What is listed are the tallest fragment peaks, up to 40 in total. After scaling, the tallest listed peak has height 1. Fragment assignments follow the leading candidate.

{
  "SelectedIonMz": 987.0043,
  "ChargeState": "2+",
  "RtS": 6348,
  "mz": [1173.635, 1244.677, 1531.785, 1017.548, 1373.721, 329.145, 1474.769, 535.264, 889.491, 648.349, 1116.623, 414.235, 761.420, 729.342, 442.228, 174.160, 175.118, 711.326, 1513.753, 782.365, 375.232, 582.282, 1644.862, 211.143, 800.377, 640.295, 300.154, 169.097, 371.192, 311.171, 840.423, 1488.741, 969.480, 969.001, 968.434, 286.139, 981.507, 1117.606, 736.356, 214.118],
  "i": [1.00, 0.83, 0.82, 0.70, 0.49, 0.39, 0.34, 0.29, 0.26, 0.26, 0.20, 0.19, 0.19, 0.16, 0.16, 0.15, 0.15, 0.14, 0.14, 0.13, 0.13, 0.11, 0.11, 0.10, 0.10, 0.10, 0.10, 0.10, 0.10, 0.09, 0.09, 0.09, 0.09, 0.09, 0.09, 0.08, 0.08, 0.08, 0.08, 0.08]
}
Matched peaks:
* 175.118 = y1
* 375.232 = y3
* 535.264 = y4
* 648.349 = y5
* 889.491 = y7
* 1017.548 = y8
* 1116.623 = y9
* 1173.635 = y10
* 1244.677 = y11
* 1373.721 = y12
* 1474.769 = y13
* 1531.785 = y14
* 1644.862 = y15
* 214.118 = b3
* 329.145 = b4
* 442.228 = b5
* 729.342 = b8
* 800.377 = b9
* 582.282 = b7-H2O
* 711.326 = b8-H2O
* 782.365 = b9-H2O
* 414.235 = a5
* 286.139 = int(DLG)
* 300.154 = int(ADL)
* 371.192 = int(AADL)
Possible identities:
1. AAADLGTEAGVQQLLC[Carbamidomethyl]TVR (99%)
PTMs: carbamidomethylation on C16 | Chemical formula: C82H141N25O29S | Calculated mass: 1972.0048 Da | Precursor error: -5.4 ppm | Explained intensity: 83% | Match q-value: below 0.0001 | Precursor neutral mass: 1971.994 Da

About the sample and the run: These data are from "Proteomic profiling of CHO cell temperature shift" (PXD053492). Sample origin: Cricetulus griseus. The sample: strain: CHO-K1 (monoclonal antibody producing); material: cells; medium: SFM-II; treatment: temperature shift to 31 °C. Proteolytic enzyme: trypsin. Spectra were recorded on Orbitrap Eclipse using HCD fragmentation.